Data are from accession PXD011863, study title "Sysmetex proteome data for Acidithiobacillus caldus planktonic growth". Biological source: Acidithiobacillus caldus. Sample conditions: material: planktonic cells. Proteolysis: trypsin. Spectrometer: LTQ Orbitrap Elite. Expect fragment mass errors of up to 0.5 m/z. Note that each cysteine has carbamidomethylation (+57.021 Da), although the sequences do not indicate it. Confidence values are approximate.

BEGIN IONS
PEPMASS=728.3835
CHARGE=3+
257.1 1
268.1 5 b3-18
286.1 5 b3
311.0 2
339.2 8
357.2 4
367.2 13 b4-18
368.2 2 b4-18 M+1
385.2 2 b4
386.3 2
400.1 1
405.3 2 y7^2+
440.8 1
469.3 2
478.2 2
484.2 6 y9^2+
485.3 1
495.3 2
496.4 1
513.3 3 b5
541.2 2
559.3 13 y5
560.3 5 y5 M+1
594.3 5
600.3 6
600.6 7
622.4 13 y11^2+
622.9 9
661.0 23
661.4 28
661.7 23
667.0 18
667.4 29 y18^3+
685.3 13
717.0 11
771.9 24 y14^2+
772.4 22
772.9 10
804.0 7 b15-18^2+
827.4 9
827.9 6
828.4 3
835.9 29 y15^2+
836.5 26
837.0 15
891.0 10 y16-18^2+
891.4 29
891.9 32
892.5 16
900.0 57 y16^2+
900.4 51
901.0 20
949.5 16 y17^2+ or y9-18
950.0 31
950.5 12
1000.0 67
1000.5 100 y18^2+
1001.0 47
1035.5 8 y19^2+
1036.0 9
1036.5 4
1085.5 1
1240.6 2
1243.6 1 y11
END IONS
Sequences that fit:
* IATVQQAIDYISAHLPKQ(deam)DA, 95%
Precursor error: +0.8 ppm | Protein: Acyl carrier protein (acpP, A0A1E7YRR4) | Location: 63-82 | Observed mass: 2182.129 Da